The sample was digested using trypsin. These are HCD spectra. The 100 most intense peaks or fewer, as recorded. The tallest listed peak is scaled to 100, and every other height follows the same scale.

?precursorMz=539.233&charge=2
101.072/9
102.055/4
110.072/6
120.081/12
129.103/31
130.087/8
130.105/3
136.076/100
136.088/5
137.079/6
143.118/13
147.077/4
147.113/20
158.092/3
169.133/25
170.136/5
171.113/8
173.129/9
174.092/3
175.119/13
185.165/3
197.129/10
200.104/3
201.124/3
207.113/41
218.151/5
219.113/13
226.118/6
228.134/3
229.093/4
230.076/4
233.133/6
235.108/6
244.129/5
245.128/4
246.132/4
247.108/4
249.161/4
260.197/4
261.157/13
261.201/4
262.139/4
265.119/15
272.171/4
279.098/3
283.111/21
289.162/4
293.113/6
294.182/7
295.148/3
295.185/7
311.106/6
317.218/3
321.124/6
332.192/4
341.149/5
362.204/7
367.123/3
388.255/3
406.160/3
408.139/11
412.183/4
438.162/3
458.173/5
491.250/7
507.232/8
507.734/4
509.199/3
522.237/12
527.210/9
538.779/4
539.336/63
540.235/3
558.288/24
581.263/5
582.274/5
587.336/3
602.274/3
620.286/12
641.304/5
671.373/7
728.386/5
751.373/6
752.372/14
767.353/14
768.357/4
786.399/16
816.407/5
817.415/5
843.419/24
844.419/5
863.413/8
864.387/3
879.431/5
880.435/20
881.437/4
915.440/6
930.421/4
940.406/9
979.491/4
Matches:
1. M[Oxidation]YFEETNK: 99%
Calculated mass: 1076.4485 Da
Share of listed intensity explained: 33%
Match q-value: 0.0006
Measured neutral mass: 1076.451 Da
Specificity: one end was not made by the enzyme
Interpreted peaks: 102.055 [E immonium], 120.081 [F immonium], 129.103 [y1-H2O], 130.087 [y1-NH3], 130.105 [y1-H2O 13C], 136.076 [Y immonium], 137.079 [Y immonium 13C], 147.113 [y1], 244.129 [y2-NH3], 247.108 [b2-CH4SO], 261.157 [y2], 283.111 [a2], 311.106 [b2], 362.204 [y3], 406.160 [internal FEE], 458.173 [b3], 491.250 [y4], 507.232 [precursor-CH4SO^2], 507.734 [precursor-CH4SO^2 13C], 602.274 [y5-H2O], 620.286 [y5], 767.353 [y6], 768.357 [y6 13C], 930.421 [y7]